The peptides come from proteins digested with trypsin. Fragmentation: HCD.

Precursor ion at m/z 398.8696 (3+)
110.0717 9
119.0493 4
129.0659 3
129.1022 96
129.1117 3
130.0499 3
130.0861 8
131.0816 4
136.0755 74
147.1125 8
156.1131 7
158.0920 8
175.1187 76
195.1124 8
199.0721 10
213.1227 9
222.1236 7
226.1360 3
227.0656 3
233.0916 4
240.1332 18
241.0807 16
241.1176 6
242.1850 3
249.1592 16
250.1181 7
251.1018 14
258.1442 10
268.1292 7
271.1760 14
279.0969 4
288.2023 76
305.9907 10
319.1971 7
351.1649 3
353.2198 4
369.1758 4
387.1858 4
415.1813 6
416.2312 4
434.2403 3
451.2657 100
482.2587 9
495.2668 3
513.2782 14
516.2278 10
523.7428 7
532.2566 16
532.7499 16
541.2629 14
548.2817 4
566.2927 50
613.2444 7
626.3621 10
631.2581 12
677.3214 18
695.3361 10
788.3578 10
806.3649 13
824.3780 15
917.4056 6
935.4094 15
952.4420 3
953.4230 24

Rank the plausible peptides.
IKEQ[Deamidated]EDYIR - 99%

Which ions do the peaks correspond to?
y1 = 175.1187; y2 = 288.2023; y3 = 451.2657; y3^2+ = 226.1360; y4 = 566.2927; y5 = 695.3361; y6 = 824.3780; y7 = 953.4230; y8^2+ = 541.2629; b2 = 242.1850; y1-17 = 158.0920; y2-17 = 271.1760; y3-17 = 434.2403; y4-18 = 548.2817; y5-18 = 677.3214; y6-18 = 806.3649; y7-18 = 935.4094; y8-18^2+ = 532.2566; y8-17^2+ = 532.7499; b3-18 = 353.2198; b4-18 = 482.2587; internal KE-18 = 240.1332; internal DY-28 = 251.1018; internal KE = 258.1442; internal DY = 279.0969; internal KEQ[Deamidated]-18 = 369.1758; internal KEQ[Deamidated] = 387.1858; internal KEQ[Deamidated]E = 516.2278; R immonium = 129.1117; Y immonium = 136.0755

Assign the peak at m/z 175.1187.
Peak at m/z 175.1187, assigned y1: the last residue (R), charge 1+.

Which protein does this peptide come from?
Centrosomal protein of 170 kDa (CEP170, Q5SW79), residues 1285 to 1293; the same sequence is also encoded elsewhere (other genes: 1).

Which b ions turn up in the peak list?
b2.